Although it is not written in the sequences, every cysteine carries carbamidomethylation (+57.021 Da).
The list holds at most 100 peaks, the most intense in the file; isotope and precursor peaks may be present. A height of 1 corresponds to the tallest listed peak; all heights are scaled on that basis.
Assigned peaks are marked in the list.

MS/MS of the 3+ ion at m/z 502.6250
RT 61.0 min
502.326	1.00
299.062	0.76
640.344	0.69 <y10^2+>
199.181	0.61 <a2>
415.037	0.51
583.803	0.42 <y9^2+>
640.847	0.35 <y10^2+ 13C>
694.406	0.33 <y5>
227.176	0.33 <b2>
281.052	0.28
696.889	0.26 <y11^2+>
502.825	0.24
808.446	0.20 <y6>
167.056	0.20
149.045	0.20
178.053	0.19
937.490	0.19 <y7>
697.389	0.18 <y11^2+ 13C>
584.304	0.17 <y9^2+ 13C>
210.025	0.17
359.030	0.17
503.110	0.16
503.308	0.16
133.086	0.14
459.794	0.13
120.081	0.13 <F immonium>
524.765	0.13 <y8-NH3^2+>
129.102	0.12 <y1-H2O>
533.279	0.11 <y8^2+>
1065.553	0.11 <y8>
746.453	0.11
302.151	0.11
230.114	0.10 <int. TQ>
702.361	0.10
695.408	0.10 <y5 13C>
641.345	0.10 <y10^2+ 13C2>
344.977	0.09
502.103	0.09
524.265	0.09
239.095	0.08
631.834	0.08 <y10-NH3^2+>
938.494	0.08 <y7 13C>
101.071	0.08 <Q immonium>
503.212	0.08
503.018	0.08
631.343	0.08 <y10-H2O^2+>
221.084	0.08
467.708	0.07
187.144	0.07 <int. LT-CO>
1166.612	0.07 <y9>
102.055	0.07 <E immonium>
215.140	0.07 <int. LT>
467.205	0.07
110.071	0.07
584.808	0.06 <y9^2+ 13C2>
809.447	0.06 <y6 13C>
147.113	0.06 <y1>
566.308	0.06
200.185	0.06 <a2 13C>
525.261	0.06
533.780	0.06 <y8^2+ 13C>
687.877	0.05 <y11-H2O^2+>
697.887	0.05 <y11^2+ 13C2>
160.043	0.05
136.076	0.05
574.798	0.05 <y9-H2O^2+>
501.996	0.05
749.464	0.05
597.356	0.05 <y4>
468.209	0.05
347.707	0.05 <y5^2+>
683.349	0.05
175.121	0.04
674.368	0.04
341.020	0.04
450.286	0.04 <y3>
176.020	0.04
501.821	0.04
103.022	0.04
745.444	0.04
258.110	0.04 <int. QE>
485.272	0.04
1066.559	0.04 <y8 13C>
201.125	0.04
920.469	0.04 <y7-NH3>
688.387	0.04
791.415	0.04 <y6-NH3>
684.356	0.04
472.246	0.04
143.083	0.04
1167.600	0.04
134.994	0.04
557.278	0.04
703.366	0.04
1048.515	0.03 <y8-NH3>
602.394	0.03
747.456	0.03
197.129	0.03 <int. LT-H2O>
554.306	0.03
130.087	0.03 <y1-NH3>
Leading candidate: ILLTQENPFFRK
Est. probability: 0.99
Elemental formula: C71H112N18O18 | Theoretical neutral mass: 1504.8402 Da | Cleavages seen: 10 of 11 | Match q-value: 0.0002 | From protein: RNA cytosine C(5)-methyltransferase NSUN2 (NSUN2, Q08J23) | Measured neutral mass: 1504.853 Da

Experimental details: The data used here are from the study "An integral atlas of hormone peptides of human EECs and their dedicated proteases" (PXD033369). This sample is of Homo sapiens origin. Lysates: urea lysis, methanol/chloroform peptide extraction; supernatants acidified. Reduction/alkylation, Oasis HLB SPE. Nano-LC C18 (Poroshell 50 cm), 95 min gradient, Orbitrap Exploris 480 DDA, stepped HCD. The protease here was trypsin. Data acquired on Orbitrap Exploris 480.